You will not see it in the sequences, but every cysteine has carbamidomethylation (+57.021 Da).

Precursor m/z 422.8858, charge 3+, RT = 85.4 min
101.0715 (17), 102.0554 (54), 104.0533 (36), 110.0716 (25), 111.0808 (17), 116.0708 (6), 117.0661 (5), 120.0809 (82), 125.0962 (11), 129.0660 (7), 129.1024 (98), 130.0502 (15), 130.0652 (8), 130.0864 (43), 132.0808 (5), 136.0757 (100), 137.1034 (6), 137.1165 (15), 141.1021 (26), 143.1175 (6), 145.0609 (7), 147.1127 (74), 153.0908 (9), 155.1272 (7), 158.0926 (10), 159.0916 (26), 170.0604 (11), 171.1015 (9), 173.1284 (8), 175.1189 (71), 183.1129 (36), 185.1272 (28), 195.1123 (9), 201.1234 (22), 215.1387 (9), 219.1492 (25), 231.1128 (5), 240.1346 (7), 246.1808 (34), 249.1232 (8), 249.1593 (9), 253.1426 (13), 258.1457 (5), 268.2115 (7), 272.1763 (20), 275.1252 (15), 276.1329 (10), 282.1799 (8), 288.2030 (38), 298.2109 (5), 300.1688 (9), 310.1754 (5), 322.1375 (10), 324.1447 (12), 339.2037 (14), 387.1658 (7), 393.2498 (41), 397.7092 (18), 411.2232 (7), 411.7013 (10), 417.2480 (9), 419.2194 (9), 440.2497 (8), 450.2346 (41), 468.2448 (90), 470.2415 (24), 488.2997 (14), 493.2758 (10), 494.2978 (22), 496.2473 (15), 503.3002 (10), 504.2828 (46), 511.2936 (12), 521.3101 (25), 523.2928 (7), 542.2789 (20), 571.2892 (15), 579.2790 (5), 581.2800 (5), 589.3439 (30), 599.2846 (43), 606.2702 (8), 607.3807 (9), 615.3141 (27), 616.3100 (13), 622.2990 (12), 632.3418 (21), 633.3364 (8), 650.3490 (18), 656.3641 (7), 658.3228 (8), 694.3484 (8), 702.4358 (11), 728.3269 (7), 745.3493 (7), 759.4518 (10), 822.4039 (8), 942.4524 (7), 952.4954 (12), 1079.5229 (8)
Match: EVKEMEQFVK, 98%
Modified residues: none; Calculated monoisotopic mass: 1265.6326 Da; Error: +2.4 ppm; Protein: Testin (TES, Q9UGI8); Location: 171-180; Measured neutral mass: 1265.636 Da; Order taken from the database: E1-M5
Fragment matches:
- 147.1127: y1+
- 246.1808: y2+
- 393.2498: y3+
- 521.3101: y4+
- 650.3490: y5+
- 129.1024: y1-H2O+
- 130.0864: y1-NH3+
- 503.3002: y4-H2O+
- 504.2828: y4-NH3+
- 632.3418: y5-H2O+
- 339.2037: b3-H2O+
- 468.2448: b4-H2O+
- 599.2846: b5-H2O+
- 728.3269: b6-H2O+
- 102.0554: a1+
- 201.1234: a2+
- 101.0715: immonium Q
- 104.0533: immonium M
- 120.0809: immonium F

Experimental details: Taxon: Homo sapiens. Recorded for this sample: material: prostate tissue, FFPE radical prostatectomy; extract: whole cell protein extract, FASP digest; method: super-SILAC spike-in, SAX fractionation, Q Exactive. Enzyme: trypsin. Frag. method: HCD.